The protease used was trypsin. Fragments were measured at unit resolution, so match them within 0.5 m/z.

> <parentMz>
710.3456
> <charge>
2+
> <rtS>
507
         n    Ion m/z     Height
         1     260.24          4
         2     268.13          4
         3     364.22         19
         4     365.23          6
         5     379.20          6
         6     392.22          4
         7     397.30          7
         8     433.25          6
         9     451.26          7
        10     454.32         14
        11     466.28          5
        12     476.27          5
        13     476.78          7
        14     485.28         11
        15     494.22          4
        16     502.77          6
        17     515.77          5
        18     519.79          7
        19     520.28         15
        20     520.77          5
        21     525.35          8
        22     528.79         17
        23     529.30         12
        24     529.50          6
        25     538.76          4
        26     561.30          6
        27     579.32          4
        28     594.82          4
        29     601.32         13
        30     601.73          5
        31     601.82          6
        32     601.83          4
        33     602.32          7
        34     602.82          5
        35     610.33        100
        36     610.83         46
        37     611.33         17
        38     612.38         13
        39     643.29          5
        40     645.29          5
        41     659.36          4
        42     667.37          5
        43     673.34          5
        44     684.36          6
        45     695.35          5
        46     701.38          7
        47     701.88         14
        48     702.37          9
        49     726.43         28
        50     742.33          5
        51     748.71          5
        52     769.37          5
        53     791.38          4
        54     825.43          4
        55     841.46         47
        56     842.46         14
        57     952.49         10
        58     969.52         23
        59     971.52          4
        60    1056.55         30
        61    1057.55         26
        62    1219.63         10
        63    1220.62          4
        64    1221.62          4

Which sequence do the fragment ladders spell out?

Precursor at m/z 710.3456 and 2+, hence neutral mass 1418.677 Da.

With water plus a proton (19.018) as the starting point, the y ladder from the C-terminus reads:
y2 260.24: +241.22 = possibly K/Q + L/I (order not shown)
y3 397.30: +137.06 = H
y4 454.32: +57.02 = G
y5 525.35: +71.03 = A
y6 612.38: +87.03 = S
y7 726.43: +114.05 = N
y8 841.46: +115.03 = D
y9 969.52: +128.06 = K/Q
y10 1056.55: +87.03 = S
y11 1219.63: +163.08 = Y
Last y -> MH+ (whole peptide): 200.05 = possibly A + E, or L/I + S, or T + V (order not shown)

Here is the b series, read from the N-terminus and starting from a proton (1.007):
b? 364.22: +363.21 = a stretch that the mass alone does not identify
b? 451.26: +87.04 = S
b? 579.32: +128.06 = K/Q

Together the steps give <200.05>YS(K/Q)DNSAGH<241.22>, with each open stretch written as its mass.

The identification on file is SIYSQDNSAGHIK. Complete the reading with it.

The gap of 200.05 is SI, calculated 200.116.
The gap of 241.22 is IK, calculated 241.179.
Its calculated mass is 1418.679 Da, and the precursor gives 1418.677.

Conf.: 99%
Peaks accounted for:
  610.33 y11(2+)
  841.46 y8
  1056.55 y10
  726.43 y7
  969.52 y9
  364.22 b3
  528.79 y10(2+)
  842.46 y8 13C
  454.32 y4
  612.38 y6
  601.32 y11-H2O(2+)
  485.28 y9(2+)
  1219.63 y11
  952.49 y9-NH3
  525.35 y5
  701.38 precursor-H2O(2+)
  397.30 y3
  451.26 b4
  433.25 b4-H2O
  561.30 b5-H2O
  379.20 y3-H2O
  365.23 b3 13C
  1220.62 y11 13C
  260.24 y2
  579.32 b5
  791.38 b7-NH3